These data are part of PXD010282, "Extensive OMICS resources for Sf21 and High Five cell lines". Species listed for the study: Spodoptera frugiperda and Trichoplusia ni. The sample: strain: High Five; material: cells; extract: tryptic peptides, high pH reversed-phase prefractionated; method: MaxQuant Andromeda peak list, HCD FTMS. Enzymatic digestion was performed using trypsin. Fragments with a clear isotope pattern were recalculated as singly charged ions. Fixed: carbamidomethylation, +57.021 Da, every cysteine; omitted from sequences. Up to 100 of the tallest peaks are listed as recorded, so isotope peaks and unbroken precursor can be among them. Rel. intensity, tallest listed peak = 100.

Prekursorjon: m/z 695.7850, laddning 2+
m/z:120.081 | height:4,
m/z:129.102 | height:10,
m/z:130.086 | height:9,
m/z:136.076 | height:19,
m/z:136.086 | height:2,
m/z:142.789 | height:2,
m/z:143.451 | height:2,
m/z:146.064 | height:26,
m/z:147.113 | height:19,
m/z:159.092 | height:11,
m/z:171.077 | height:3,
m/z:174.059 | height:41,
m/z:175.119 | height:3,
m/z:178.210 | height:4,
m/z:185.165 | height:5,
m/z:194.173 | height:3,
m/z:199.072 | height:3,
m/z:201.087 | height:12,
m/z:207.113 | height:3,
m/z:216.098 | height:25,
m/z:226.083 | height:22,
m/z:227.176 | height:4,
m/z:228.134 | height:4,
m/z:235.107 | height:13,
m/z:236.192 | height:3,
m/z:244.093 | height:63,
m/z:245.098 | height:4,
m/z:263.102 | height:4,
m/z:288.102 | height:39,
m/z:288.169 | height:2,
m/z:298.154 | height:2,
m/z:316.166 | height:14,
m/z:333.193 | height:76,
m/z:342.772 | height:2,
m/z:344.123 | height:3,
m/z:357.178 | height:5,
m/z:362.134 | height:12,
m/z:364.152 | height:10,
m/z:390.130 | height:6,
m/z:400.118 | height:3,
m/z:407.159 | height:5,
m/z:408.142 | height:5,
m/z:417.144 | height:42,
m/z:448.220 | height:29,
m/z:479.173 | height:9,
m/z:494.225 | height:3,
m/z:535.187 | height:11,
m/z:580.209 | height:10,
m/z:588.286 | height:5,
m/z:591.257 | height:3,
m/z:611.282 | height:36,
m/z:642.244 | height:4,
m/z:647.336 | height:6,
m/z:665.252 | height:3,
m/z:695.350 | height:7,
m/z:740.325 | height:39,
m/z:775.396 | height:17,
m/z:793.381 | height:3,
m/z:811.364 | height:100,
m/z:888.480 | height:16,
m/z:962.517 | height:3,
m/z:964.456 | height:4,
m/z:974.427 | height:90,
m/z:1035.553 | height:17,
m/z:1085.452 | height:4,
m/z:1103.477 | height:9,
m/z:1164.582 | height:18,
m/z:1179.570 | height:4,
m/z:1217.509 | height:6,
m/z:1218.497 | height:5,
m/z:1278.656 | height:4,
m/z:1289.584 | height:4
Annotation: y1 +K (147.113) | y2 +W (333.193) | y3 +D (448.220) | y4 +Y (611.282) | y5 +E (740.325) | y6 +A (811.364) | y7 +Y (974.427) | y8 +E (1103.477) | y9 +N (1217.509) | b1 +(ac)-M (174.059) | b2 +N (288.102) | b3 +E (417.144) | b4 +Y (580.209) | y1-H2O (129.102) | y1-NH3 (130.086) | y2-NH3 (316.166) | y8-H2O (1085.452) | b3-NH3 (400.118) | a1 (146.064) | internal AE (201.087) | internal YA-CO (207.113) | internal NE-CO (216.098) | internal NE-H2O (226.083) | internal YA (235.107) | internal NE (244.093) | internal EYA (364.152) | internal EYD-H2O (390.130) | internal NEY (407.159) | internal EYD (408.142) | imm. Y (136.076) | imm. W (159.092) | internal NE+i (245.098)
Proposed peptide: (ac)-MNEYAEYDWK (prob. 0.99)
Calculated mass: 1389.5547 Da
Precursor mass error: +0.5 ppm
Matched intensity: 78%
Order not fixed by the main ion series: none